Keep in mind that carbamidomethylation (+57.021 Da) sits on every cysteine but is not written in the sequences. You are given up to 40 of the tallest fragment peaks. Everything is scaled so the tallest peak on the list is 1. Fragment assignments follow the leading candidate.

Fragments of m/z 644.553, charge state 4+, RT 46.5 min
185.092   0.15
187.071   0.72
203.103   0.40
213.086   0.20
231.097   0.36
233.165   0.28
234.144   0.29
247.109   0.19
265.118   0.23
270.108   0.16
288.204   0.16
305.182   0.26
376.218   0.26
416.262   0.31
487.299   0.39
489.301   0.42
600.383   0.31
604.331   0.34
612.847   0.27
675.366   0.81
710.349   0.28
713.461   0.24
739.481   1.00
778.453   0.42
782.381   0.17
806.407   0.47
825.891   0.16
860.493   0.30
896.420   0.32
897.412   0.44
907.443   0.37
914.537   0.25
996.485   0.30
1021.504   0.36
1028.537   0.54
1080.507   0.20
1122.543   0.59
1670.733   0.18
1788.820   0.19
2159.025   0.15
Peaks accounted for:
  234.14 y2 +SK
  305.18 y3 +A
  376.22 y4 +A
  489.30 y5 +L
  604.33 y6 +D
  675.37 y7 +A
  806.41 y8 +M
  907.44 y9 +T
  1021.50 y10 +N
  1122.54 y11 +T
  825.89 y15 2+
  2159.03 y20
  187.07 b2 +GE
  270.11 b3-H2O
Peptide candidates:
  GETETAQAHPFHFTNTMADLAASK (confidence 0.99)
Molecular formula: C111H167N31O38S
Theoretical neutral mass: 2574.1809 Da
Explained intensity: 40%
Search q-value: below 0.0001
Organism: Sordaria macrospora
Residues the ladder does not order: G1-E2, T3-E4, T5-H9, P10-F13, S23-K24
Likely also present: AAASQM(ox)LLAQLR, charge 2, m/z 644.85; its peaks: y2 288.20, y3 416.26, y4 487.30, y5 600.38, y6 713.46

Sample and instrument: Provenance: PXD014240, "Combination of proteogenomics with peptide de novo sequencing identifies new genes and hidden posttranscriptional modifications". Sample organism: Sordaria macrospora. Peptides were produced with trypsin as the protease.